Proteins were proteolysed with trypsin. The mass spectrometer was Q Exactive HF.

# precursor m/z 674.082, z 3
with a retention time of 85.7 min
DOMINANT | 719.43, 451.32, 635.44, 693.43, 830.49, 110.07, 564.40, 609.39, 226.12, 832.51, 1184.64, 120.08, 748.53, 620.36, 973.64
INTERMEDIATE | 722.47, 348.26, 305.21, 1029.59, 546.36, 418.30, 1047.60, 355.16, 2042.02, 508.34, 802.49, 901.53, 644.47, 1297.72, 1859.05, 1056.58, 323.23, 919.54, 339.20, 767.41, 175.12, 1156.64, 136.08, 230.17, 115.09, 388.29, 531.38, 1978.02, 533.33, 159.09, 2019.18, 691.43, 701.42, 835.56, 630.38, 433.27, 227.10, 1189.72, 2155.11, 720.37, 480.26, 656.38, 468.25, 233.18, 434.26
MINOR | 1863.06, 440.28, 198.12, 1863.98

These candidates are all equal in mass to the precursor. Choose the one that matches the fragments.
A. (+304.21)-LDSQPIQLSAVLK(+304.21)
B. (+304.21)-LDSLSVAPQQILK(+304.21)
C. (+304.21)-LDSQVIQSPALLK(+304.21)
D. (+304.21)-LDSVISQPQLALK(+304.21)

Option: D; peptide: (+304.21)-LDSVISQPQLALK(+304.21). Matched b and y fragment ions: 5 for A, 6 for B, 6 for C and 12 for D.

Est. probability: 99%
Annotated peaks: b4 (719.43) | y1 (451.32) | y3 (635.44) | y2 (564.40) | b5 (832.51) | y4 (748.53) | b3 (620.36) | y6 (973.64) | cleaved tag (305.21) | b7-H2O (1029.59) | b1 (418.30) | b7 (1047.60) | b6-H2O (901.53) | b6 (919.54) | internal PQL (339.20) | b2 (533.33) | a4 (691.43) | b4-H2O (701.42)
Probable co-eluting peptide: (+304.21)-QLFHPEQLITGK(+304.21) (3+, m/z 673.73): y2 (508.34) | b2 (546.36) | y3 (609.39) | b3 (693.43) | y4 (722.47) | b4 (830.49) | y5 (835.56) | b6 (1056.58) | b7 (1184.64) | y8 (1189.72) | b8 (1297.72)